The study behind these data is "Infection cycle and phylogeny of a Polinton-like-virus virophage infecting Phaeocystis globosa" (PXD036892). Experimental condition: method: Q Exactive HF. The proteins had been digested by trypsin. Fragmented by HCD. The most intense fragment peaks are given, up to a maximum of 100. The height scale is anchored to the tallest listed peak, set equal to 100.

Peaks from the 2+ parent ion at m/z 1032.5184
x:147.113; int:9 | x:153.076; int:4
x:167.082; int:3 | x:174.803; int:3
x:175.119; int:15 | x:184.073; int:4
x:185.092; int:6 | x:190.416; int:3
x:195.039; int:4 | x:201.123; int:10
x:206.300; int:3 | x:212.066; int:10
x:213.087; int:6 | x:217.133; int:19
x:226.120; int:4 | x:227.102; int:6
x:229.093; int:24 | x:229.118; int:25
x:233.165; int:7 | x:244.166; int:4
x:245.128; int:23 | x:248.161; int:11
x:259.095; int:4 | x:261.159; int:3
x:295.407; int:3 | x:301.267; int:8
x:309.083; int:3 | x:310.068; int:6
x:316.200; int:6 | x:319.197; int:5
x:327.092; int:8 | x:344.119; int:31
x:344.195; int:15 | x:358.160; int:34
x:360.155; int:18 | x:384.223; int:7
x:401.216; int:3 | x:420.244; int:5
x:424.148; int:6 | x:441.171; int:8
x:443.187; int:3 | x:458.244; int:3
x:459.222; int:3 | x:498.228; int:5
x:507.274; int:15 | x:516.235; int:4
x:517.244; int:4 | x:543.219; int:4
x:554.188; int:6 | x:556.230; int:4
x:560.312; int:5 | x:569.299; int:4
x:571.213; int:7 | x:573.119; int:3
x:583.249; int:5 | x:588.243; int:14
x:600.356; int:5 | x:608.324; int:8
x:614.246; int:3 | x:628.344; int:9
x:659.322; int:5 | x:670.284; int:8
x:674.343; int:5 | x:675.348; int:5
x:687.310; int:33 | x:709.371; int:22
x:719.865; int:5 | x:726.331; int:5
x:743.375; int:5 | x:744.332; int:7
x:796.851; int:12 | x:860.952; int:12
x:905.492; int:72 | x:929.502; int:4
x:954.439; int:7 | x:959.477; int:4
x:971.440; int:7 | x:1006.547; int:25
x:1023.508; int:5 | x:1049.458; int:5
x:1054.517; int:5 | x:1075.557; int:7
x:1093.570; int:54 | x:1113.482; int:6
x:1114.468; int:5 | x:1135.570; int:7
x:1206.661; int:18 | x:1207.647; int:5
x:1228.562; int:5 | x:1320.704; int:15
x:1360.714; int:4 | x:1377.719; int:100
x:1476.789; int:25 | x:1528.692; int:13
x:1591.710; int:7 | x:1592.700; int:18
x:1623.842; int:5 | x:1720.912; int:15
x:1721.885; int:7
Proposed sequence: NNDPFVGNLSTPVTTSTATK
Assignment confidence: near certain, 99%
Close rivals: nothing close
Molecular formula: C88H142N24O33 | Backbone bonds with an ion: 17 of 19 | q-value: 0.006 | Cleavage: one end was not made by the enzyme | Residues whose order the peaks leave open: P12-V13
Peak assignments:
  147.113 y(1)
  185.092 int DP-CO
  201.123 int LS
  212.066 b(2)-NH3
  213.087 int DP
  217.133 int PF-CO
  229.093 b(2)
  245.128 int PF
  248.161 y(2)
  319.197 y(3)
  327.092 b(3)-NH3
  344.119 b(3)
  344.195 int PFV
  360.155 int DPF
  384.223 int VGNL
  401.216 int PFVG
  420.244 y(4)
  424.148 b(4)-NH3
  441.171 b(4)
  459.222 int DPFV
  507.274 y(5)
  571.213 b(5)-NH3
  588.243 b(5)
  608.324 y(6)
  628.344 int PFVGNL
  670.284 b(6)-NH3
  687.310 b(6)
  709.371 y(7)
  744.332 b(7)
  860.952 y(17)++
  905.492 y(9)
  954.439 b(9)-NH3
  1006.547 y(10)
  1023.508 prec-H2O++
  1075.557 y(11)-H2O
  1093.570 y(11)
  1206.661 y(12)
  1320.704 y(13)
  1377.719 y(14)
  1476.789 y(15)
  1623.842 y(16)
  1720.912 y(17)